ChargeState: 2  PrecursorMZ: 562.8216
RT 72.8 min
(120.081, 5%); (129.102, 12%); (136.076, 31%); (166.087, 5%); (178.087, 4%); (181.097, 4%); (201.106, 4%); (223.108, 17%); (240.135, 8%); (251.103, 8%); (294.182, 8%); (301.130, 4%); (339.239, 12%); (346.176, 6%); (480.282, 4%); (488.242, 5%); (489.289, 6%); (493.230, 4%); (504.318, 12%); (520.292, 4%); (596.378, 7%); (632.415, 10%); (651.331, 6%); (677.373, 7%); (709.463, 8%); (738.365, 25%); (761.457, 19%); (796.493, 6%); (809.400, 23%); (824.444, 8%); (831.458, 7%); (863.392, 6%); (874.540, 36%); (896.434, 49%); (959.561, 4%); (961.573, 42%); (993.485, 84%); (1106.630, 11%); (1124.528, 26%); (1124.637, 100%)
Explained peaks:
  166.087 y1
  294.182 y2
  504.318 y4
  632.415 y5
  761.457 y6
  874.540 y7
  961.573 y8
  251.103 b2
  493.230 b4
  831.458 b7
  959.561 b8
  480.282 b8++
  346.176 b3-H2O
  223.108 a2
  1124.637 precursor
  339.239 internal KPL
  120.081 F immonium
  136.076 Y immonium
What it could be:
* YSIEKPLKF: secure
Modified residues: none | Formula: C55H85N11O14 | Calculated monoisotopic mass: 1123.6277 Da | Error: +0.8 ppm | Explained intensity: 51% | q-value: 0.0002 | From protein: Very-long-chain (3R)-3-hydroxyacyl-CoA dehydratase 2 (HACD2, Q6Y1H2) | Location: 75-83
Probably co-isolated: MPSASMTRLM, charge 2, m/z 562.77; its peaks: y4 520.292, y5 651.331, y6 738.365, y7 809.400, y8 896.434, y9 993.485

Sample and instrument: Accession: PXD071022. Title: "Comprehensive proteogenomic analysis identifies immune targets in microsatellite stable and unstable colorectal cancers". Source species: Homo sapiens. The sample: material: primary tumor tissue (colon); clinical group: colorectal adenocarcinoma; extract: HLA class I peptides (W6/32 immunoprecipitation). Data were acquired on peptides that had not been treated with a protease. Spectra were acquired on Orbitrap Ascend.